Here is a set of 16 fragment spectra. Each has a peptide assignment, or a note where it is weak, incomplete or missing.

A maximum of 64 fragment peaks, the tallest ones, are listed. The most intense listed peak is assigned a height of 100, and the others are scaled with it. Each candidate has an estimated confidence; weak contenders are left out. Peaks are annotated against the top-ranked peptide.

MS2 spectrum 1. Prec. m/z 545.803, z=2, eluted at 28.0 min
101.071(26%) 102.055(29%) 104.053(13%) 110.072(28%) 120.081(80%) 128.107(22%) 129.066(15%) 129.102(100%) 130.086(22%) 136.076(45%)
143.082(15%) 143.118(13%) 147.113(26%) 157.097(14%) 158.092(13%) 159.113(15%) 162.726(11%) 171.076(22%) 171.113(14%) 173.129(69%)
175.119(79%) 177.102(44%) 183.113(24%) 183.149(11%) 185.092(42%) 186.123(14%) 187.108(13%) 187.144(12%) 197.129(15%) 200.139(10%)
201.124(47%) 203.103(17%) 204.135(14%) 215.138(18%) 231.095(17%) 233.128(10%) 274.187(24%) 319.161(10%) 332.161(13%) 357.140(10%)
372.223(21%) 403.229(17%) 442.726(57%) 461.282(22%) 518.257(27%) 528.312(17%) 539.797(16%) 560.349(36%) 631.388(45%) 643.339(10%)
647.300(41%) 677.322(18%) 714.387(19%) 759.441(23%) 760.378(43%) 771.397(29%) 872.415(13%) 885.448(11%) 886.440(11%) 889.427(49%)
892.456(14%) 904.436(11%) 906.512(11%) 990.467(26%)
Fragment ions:
immonium Q 101.071
immonium F 120.081
a2 157.097
y1-NH3 158.092
y1 175.119
b2 185.092
b3 332.161
y4 461.282
y5 560.349
y6 631.388
y7 759.441
y8 906.512
Possible identities: {"(+26.02)-TGFQAVTGKR": "70%"}
Observed mass: 1089.591 Da

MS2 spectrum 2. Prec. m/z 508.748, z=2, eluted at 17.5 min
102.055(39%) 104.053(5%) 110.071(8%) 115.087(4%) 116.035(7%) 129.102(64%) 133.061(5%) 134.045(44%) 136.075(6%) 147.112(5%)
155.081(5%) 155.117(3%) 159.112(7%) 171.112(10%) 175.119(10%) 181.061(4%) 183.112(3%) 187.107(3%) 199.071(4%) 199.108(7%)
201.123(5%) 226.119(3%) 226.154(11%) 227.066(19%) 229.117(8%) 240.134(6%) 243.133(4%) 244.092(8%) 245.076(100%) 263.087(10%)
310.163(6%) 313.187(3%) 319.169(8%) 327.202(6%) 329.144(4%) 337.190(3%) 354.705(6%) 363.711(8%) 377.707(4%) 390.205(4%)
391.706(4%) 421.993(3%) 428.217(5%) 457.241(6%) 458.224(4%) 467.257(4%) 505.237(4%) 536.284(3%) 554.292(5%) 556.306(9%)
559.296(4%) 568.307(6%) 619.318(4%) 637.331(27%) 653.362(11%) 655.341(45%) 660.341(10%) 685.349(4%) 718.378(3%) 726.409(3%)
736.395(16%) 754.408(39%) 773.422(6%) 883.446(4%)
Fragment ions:
immonium E 102.055
y1-H2O 116.035
y1 134.045
int GP 155.081
int SV-CO 159.112
a2 171.112
int SV 187.107
b2 199.108
int VE-CO 201.123
int PK 226.154
int VE 229.117
y2-H2O 245.076
y2 263.087
b7-H2O^2 319.169
b3 327.202
int GPSS 329.144
b8^2 377.707
y9^2 458.224
int PKGPSS 554.292
b6 568.307
b7-H2O 637.331
b7 655.341
a8 726.409
b8-H2O 736.395
b8 754.408
b9 883.446
Possible identities: {"TPKGPSSVED": "99%"}
Modified residues: none
Intensity explained: 61%
Source protein: Nucleophosmin (NPM1, P06748)
Observed mass: 1015.481 Da

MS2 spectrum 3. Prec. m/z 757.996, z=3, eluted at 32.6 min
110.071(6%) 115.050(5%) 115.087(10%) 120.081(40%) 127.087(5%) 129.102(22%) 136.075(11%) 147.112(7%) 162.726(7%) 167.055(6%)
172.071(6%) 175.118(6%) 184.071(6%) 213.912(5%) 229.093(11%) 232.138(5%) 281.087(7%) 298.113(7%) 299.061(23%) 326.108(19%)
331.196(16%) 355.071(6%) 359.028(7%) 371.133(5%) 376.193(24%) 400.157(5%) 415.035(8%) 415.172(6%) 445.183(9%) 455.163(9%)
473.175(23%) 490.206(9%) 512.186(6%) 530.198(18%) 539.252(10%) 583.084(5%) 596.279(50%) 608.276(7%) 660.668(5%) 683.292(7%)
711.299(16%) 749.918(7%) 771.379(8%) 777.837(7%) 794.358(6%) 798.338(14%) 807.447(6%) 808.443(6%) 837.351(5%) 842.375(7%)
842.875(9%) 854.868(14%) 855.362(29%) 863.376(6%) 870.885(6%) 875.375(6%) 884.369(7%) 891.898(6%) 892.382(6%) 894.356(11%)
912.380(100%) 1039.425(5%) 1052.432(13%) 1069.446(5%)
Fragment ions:
b2 115.050
immonium F 120.081
immonium Y 136.075
b3 172.071
y1 175.118
b4 229.093
y2 232.138
b5-NH3 326.108
y4 376.193
b6-NH3 473.175
b6 490.206
b7-NH3 530.198
y5 539.252
y6 596.279
b9-H2O 683.292
y7 711.299
y16-NH3^2 777.837
b10 798.338
b11-H2O 837.351
y18-NH3^2 854.868
b11 855.362
y18^2 863.376
y19^2 891.898
y10-H2O 894.356
y10 912.380
b13-NH3 1039.425
y11-NH3 1052.432
y11 1069.446
Possible identities: {"GGGGNFGPGPGSNFR(+0.98)GGSDGYGSGR": "90%"}
Modified residues: citrullination on R15
Intensity explained: 63%
Source protein: Heterogeneous nuclear ribonucleoproteins A2/B1 (HNRNPA2B1, P22626)
Observed mass: 2270.966 Da

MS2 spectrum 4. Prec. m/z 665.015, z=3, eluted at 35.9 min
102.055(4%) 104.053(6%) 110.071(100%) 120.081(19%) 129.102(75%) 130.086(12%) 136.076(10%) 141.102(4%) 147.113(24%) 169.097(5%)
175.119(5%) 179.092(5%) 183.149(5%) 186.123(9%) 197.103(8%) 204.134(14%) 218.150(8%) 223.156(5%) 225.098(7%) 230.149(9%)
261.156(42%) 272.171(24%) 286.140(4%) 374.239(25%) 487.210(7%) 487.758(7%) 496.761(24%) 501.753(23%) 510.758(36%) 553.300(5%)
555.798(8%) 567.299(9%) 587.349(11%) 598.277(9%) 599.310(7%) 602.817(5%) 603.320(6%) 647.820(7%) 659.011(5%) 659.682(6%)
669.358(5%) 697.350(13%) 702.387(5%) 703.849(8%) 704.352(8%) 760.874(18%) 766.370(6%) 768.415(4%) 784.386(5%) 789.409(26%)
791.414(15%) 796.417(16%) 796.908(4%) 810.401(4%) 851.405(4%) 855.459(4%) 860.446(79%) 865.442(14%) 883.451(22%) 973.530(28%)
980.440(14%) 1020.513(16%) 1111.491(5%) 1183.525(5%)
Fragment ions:
immonium E 102.055
immonium H 110.071
y1-H2O 129.102
y1-NH3 130.086
int AP-CO 141.102
y1 147.113
int AP 169.097
int GK 186.123
int KT 230.149
b10-H2O^2 501.753
b10^2 510.758
y11^2 555.798
b11^2 567.299
p-H2O^3 659.011
a9 855.459
y9 860.446
b9-H2O 865.442
b9 883.451
y10 973.530
b10 1020.513
Possible identities: {"TGGDN(-17.03)KTLLHLGSSAPGKEK": "35%"}
Observed mass: 1992.023 Da

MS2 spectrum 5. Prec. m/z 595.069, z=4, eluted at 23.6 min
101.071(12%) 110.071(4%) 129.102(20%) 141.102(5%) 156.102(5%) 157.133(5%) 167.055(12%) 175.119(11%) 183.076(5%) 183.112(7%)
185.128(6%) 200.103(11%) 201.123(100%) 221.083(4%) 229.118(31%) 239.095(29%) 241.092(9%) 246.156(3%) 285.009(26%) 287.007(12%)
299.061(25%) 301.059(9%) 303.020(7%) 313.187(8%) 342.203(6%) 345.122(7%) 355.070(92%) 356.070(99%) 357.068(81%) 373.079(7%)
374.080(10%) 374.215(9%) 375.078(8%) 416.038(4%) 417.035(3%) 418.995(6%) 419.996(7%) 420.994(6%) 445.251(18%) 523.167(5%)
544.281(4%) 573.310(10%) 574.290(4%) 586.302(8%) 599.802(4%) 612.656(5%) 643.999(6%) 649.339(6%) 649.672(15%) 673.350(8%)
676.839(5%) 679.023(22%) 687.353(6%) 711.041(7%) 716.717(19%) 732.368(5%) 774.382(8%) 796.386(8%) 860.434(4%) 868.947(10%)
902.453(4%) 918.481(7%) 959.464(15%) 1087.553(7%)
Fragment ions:
immonium Q 101.071
immonium H 110.071
y1 175.119
a2 201.123
b2 229.118
y2 246.156
int LAQ 313.187
b3 342.203
y3 374.215
y4 445.251
y10^2 544.281
y5 573.310
y11-NH3^2 599.802
y16^3 612.656
y12^2 676.839
y18^3 679.023
y6 687.353
b19^3 711.041
y19^3 716.717
y7 774.382
y14-NH3^2 796.386
y15-NH3^2 860.434
y15^2 868.947
y16^2 918.481
y9 959.464
y10 1087.553
Possible identities: {"DILAQVKQQHQKGQSNQAQAR via the M+1 peak": "99%"}
Modified residues: none
Intensity explained: 37%
Source protein: Insulin-like growth factor 2 mRNA-binding protein 1 (IGF2BP1, Q9NZI8)
Observed mass: 2376.247 Da (M+1 peak)

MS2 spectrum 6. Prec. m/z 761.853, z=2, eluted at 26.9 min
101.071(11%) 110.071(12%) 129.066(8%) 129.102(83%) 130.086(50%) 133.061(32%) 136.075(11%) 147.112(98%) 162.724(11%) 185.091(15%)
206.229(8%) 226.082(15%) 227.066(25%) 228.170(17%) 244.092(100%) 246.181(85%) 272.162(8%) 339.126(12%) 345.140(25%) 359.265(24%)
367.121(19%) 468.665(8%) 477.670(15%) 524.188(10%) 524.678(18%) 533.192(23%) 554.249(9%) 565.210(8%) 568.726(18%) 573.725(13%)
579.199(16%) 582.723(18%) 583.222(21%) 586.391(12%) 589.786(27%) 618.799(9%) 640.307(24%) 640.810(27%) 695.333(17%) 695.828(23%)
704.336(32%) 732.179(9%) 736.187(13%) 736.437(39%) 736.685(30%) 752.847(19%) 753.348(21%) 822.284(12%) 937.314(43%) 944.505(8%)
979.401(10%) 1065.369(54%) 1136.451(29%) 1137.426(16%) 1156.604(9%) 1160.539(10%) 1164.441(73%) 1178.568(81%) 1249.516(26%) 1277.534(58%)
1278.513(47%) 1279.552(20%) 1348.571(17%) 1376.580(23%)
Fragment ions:
immonium Q 101.071
y1-H2O 129.102
y1-NH3 130.086
y1 147.112
b2-H2O 226.082
b2-NH3 227.066
y2-H2O 228.170
b2 244.092
y2 246.181
b3 345.140
y3 359.265
b5 579.199
y5 586.391
y10^2 589.786
y11^2 640.307
y11^2 M+1 640.810
y12-H2O^2 695.333
y12-NH3^2 695.828
y12^2 704.336
p-H2O^2 752.847
p-NH3^2 753.348
b7 822.284
b8 937.314
y8 944.505
b9 1065.369
a10 1136.451
b10 1164.441
y10 1178.568
b11 1277.534
b12 1376.580
Possible identities: {"DQTPDENDQVIVK and a sodium ion in place of a proton (+21.982 Da), position not fixed by the fragments": "90%"}
Source protein: Insulin-like growth factor 2 mRNA-binding protein 1 (IGF2BP1, Q9NZI8)
Observed mass: 1521.691 Da

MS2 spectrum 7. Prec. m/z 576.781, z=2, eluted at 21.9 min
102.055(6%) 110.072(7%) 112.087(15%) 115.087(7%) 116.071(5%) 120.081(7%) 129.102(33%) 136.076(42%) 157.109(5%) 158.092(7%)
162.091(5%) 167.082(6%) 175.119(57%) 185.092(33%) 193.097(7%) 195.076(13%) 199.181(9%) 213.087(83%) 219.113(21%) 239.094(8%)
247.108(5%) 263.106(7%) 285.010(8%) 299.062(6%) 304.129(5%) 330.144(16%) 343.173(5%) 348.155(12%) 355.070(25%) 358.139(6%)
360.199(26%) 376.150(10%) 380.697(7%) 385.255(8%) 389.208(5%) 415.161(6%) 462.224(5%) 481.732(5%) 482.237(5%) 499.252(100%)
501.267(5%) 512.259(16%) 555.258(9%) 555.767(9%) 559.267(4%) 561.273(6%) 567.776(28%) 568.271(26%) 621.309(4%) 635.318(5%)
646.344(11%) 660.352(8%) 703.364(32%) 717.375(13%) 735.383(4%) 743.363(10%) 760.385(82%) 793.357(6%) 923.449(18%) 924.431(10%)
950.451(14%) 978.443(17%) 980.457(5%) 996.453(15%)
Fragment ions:
immonium E 102.055
immonium R-NH3 112.087
immonium F 120.081
immonium Y 136.076
y1-H2O 157.109
y1-NH3 158.092
y1 175.119
a2 185.092
b2-H2O 195.076
b2 213.087
y3-NH3 343.173
a3 348.155
b3-H2O 358.139
y3 360.199
b3 376.150
y7-NH3^2 380.697
y7^2 389.208
b4-H2O 415.161
y8-NH3^2 462.224
y9^2 499.252
p-H2O^2 567.776
p-NH3^2 568.271
y5-NH3 646.344
y6-NH3 703.364
y7-NH3 760.385
b7 793.357
y8-NH3 923.449
a9 950.451
b9 978.443
Possible identities: {"(+26.02)-EGYGGFRGQR": "80%"}
Observed mass: 1151.547 Da

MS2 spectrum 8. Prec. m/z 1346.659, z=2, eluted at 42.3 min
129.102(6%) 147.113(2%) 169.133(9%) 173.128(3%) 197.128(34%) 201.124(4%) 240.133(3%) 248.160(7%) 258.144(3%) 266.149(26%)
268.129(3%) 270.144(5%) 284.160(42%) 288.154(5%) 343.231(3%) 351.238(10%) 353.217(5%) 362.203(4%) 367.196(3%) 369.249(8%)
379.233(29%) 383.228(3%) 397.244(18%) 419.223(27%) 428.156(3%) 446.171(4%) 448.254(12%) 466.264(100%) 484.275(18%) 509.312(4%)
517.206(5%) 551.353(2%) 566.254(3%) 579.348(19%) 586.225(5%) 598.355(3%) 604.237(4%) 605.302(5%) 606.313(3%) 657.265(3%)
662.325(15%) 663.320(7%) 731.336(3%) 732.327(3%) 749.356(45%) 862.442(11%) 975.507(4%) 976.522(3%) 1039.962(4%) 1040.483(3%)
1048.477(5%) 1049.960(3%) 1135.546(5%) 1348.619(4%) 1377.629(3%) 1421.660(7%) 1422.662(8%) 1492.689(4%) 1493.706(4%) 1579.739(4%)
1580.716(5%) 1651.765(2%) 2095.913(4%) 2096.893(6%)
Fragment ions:
y1-H2O 129.102
y1 147.113
a2 169.133
int SI-CO 173.128
b2 197.128
int SI 201.124
int ISG-H2O 240.133
y2 248.160
int ISG 258.144
b3-H2O 266.149
int SIS-H2O 270.144
b3 284.160
int SIS 288.154
y3 362.203
a4 369.249
b4-H2O 379.233
b4 397.244
y4 419.223
int PTSC(+57.02) 446.171
b5-H2O 466.264
b5 484.275
int PTSC(+57.02)A 517.206
b6-H2O 579.348
int PTSC(+57.02)AS 604.237
y5 605.302
y6 662.325
y7-NH3 732.327
y7 749.356
y8 862.442
y20-NH3^2 1039.962
y20^2 1048.477
y10 1135.546
y15 1579.739
Possible identities: {"(+26.02)-VASISLPTSC(+57.02)ASAGTQC(+57.02)LISGWGNTK": "90%"}
Modified residues: an acetaldehyde adduct on the N-terminus, carbamidomethylation on C10 and carbamidomethylation on C17
Intensity explained: 78%
Source protein: Serine protease 1 (PRSS1, P00760)
Observed mass: 2691.303 Da

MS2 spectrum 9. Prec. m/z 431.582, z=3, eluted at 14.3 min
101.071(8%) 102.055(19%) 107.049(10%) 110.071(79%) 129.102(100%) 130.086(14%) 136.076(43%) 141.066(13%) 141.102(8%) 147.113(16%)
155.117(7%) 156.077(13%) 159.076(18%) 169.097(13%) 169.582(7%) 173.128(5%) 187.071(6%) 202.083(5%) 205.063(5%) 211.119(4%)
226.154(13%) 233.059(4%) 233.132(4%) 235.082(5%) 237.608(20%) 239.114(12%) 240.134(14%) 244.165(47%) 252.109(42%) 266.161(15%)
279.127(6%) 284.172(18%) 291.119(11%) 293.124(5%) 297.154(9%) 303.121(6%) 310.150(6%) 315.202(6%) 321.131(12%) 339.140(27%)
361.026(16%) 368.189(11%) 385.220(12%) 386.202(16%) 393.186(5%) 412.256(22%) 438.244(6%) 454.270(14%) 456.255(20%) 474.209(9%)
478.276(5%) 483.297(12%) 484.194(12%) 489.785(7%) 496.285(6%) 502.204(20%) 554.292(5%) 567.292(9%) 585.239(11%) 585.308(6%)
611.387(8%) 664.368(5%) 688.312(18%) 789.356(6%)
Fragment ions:
immonium Q 101.071
y1-H2O 129.102
y1-NH3 130.086
y1 147.113
a2 159.076
b2 187.071
y2-H2O 226.154
int APA 240.134
y2 244.165
b3-H2O 297.154
y3 315.202
b4-H2O 368.189
b4 386.202
y4 412.256
y9^2 454.270
y5 483.297
y10^2 489.785
int PAQKA 496.285
b6 554.292
y6 611.387
Possible identities: {"GQ(+0.98)KAPAQKAPAPK": "98%"}
Modified residues: deamidation on Q2
Intensity explained: 38%
Source protein: Large ribosomal subunit protein eL14 (RPL14, P50914)
Observed mass: 1291.724 Da

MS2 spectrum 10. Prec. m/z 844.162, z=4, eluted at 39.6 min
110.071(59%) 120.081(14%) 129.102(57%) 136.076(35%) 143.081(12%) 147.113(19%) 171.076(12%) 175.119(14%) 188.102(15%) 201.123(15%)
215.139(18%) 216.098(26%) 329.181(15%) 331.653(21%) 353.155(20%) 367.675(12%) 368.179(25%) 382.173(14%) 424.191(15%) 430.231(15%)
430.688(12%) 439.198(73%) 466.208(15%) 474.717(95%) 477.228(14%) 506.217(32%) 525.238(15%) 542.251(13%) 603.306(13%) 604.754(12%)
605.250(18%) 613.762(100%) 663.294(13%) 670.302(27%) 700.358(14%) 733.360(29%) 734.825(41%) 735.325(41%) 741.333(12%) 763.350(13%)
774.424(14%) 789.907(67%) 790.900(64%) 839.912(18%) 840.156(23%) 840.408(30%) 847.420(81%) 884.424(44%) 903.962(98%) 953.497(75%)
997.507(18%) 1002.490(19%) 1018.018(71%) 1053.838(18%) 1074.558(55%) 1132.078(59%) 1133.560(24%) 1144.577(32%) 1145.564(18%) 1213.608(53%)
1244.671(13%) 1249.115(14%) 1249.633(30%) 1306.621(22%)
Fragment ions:
immonium H 110.071
immonium F 120.081
immonium Y 136.076
y1 175.119
a2 188.102
b2 216.098
b3 353.155
b7^2 382.173
b4 424.191
b8-NH3^2 430.688
b8^2 439.198
b9-NH3^2 466.208
b9^2 474.717
y3 477.228
b5 525.238
b11-H2O^2 604.754
b11-NH3^2 605.250
b11^2 613.762
y5 663.294
b12^2 670.302
y11^2 733.360
b13^2 734.825
b13^2 M+1 735.325
b7 763.350
y12^2 789.907
p-NH3^4 839.912
p-NH3^4 M+1 840.156
p-NH3^4 M+2 840.408
y13^2 847.420
y14^2 903.962
y15^2 953.497
y16^2 1018.018
y17^2 1074.558
y18^2 1132.078
b21^2 1213.608
y20^2 1249.115
Possible identities: {"NTHATTHNAYDLEVIDIFKIEREGEC(+71.04)QR": "70%"}
Observed mass: 3372.619 Da

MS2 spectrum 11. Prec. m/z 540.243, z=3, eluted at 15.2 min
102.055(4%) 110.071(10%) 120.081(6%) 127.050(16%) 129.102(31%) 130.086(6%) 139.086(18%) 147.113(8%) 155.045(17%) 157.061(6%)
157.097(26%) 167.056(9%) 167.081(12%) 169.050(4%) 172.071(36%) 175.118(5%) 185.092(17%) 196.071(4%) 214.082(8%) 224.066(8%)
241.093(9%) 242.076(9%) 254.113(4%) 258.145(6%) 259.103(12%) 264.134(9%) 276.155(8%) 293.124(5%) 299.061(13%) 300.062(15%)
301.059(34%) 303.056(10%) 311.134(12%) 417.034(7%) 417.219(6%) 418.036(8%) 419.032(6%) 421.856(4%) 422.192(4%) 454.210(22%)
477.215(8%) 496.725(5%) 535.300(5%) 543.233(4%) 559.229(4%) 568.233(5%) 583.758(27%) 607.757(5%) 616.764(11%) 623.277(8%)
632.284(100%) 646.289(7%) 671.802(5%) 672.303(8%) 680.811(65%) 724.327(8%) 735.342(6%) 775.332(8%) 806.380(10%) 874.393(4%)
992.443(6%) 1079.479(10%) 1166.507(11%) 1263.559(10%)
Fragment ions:
immonium E 102.055
y1-H2O 129.102
y1-NH3 130.086
y1 147.113
b2-NH3 155.045
int SP-CO 157.097
int SP-H2O 167.081
b2 172.071
int SP 185.092
b3-H2O 241.093
b3-NH3 242.076
y2-H2O 258.145
b3 259.103
y2 276.155
y12^3 454.210
y8^2 496.725
y10^2 583.758
b12^2 607.757
y11-H2O^2 623.277
y11^2 632.284
y12-H2O^2 671.802
y12-NH3^2 672.303
y12^2 680.811
y13^2 724.327
y5 735.342
y6 806.380
y8 992.443
y9 1079.479
y10 1166.507
y11 1263.559
Possible identities: {"GNSPPSSGEAC(+71.04)REEK": "70%"}
Observed mass: 1617.707 Da

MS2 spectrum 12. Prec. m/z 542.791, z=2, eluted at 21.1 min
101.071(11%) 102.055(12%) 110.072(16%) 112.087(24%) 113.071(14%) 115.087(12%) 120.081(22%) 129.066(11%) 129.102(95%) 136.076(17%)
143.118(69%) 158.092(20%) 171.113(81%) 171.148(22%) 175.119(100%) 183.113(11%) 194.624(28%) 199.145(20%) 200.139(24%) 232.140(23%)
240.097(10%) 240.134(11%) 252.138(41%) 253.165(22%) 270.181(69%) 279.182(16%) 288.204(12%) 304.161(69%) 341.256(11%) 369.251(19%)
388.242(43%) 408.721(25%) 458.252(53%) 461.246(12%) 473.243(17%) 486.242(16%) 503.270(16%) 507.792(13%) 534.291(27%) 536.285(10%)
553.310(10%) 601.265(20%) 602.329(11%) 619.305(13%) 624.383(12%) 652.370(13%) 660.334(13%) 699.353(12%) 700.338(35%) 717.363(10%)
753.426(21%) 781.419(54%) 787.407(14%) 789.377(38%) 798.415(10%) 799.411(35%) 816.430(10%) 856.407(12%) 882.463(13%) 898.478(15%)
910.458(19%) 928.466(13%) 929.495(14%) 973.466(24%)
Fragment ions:
immonium Q 101.071
immonium E 102.055
immonium R-NH3 112.087
y1-NH3 158.092
y1 175.119
b2-NH3 279.182
y2 304.161
y7^2 473.243
b4-NH3 536.285
b4 553.310
a5 624.383
b5 652.370
y5 660.334
a6 753.426
b6 781.419
y6 789.377
a7 882.463
b7 910.458
y7-NH3 928.466
Possible identities: {"(+26.02)-LREQVEER": "80%"}
Observed mass: 1083.567 Da

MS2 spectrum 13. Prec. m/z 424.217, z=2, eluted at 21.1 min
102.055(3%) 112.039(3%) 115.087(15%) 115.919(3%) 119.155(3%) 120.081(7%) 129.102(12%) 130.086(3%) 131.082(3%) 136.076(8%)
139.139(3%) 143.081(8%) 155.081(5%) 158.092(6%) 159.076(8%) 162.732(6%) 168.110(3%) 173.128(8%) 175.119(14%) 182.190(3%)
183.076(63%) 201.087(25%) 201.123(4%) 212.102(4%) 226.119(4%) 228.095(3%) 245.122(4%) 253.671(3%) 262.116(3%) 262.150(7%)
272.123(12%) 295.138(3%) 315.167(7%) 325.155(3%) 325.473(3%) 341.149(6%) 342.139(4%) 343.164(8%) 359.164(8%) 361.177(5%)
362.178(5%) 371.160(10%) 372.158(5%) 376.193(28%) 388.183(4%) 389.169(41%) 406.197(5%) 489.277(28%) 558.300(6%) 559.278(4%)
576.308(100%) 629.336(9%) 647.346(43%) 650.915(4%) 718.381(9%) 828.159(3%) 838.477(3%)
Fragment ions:
int SA-CO 131.082
y1-NH3 158.092
int SA 159.076
int SL-CO 173.128
y1 175.119
b2-H2O 183.076
b2 201.087
int SL 201.123
b3 272.123
y6-H2O^2 315.167
b4-H2O 341.149
y4 489.277
y5-H2O 558.300
b6 559.278
y5 576.308
y6-H2O 629.336
y6 647.346
Possible identities: {"(+26.02)-SSASSLNR": "80%", "(+26.02)-SSASLSNR": "5%"}
Observed mass: 846.419 Da

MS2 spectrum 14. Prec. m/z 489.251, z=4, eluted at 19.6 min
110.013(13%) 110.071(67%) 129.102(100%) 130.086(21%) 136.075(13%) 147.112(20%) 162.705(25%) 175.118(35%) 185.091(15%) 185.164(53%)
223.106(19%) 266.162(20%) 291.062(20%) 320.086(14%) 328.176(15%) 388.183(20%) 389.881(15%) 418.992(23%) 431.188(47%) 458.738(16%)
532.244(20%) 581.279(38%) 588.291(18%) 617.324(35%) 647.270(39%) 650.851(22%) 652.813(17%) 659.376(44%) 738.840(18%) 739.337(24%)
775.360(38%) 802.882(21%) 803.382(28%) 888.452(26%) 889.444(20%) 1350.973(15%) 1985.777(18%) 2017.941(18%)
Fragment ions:
immonium H 110.071
y1 175.118
a2 185.164
y6^2 388.183
y4 532.244
y9^2 581.279
y5 647.270
y10^2 652.813
y12^2 738.840
y12^2 M+1 739.337
y6 775.360
y13^2 802.882
y13^2 M+1 803.382
y7 888.452
Possible identities: {"IVHKGDE(+14.02)C(+57.02)ILKDNNER": "80%"}
Observed mass: 1952.975 Da

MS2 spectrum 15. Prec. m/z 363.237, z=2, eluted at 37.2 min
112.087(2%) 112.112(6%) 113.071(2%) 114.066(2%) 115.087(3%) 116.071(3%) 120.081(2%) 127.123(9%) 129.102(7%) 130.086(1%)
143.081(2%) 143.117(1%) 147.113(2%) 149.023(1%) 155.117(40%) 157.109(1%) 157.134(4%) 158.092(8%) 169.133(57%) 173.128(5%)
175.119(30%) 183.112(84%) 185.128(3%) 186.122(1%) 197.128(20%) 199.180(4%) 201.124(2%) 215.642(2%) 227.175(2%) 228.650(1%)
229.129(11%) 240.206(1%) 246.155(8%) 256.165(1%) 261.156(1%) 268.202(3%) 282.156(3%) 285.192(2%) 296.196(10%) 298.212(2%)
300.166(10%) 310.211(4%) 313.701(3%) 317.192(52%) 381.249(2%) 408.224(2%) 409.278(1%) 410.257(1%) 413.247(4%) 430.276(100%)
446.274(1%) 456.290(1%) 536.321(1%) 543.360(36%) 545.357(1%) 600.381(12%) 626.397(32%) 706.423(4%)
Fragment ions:
immonium R-NH3 112.087
int AA-CO 115.087
int AA 143.081
a2 155.117
y1-H2O 157.109
int IA-CO 157.134
y1-NH3 158.092
y1 175.119
b2 183.112
int IA 185.128
int LI-CO 199.180
y4^2 215.642
int LI 227.175
y2-NH3 229.129
y2 246.155
int IAA 256.165
a3 268.202
b3 296.196
int LIA 298.212
y3-NH3 300.166
y3 317.192
b4 409.278
y4-NH3 413.247
y4 430.276
y5 543.360
y6 600.381
Possible identities: {"(+26.02)-VGLIAAR": "80%"}
Observed mass: 724.459 Da

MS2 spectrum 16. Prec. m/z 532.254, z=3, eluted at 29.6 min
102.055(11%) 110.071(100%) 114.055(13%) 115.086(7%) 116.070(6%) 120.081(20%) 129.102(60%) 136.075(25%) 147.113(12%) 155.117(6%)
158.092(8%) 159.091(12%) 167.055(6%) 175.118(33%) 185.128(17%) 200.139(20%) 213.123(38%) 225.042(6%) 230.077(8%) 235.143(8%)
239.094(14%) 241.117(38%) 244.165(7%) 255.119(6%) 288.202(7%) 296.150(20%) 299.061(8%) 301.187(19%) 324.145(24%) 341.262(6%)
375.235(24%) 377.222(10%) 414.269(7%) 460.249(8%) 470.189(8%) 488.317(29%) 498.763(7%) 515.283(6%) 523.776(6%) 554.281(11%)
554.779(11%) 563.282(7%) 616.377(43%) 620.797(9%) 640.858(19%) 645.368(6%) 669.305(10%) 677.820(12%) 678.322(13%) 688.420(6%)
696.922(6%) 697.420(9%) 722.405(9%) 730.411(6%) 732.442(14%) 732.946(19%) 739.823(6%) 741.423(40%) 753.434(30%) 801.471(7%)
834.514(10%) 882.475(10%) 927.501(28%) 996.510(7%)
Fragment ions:
immonium E 102.055
immonium H 110.071
y1-NH3 158.092
y1 175.118
a2 213.123
int DN 230.077
b2 241.117
y2 288.202
y3 375.235
y6^2 377.222
b4 470.189
y4 488.317
y8^2 498.763
y9-H2O^2 554.281
y9-H2O^2 M+1 554.779
y9^2 563.282
y5 616.377
y10^2 620.797
y11-NH3^2 669.305
y11^2 677.820
y11^2 M+1 678.322
y6 753.434
y7 882.475
y8 996.510
Possible identities: {"(+26.02)-VDNDENEHQLSLR": "80%"}
Observed mass: 1593.740 Da

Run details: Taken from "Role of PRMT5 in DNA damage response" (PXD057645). Species of origin: Homo sapiens. The study examines PRMT5, a symmetric arginine dimethyltransferase, and its interacting nuclear and mitochondrial proteins in human cells, and evaluates arginine methylation of these partners. Proteins were proteolysed with trypsin. Instrument = Orbitrap Exploris 240; fragmentation = HCD.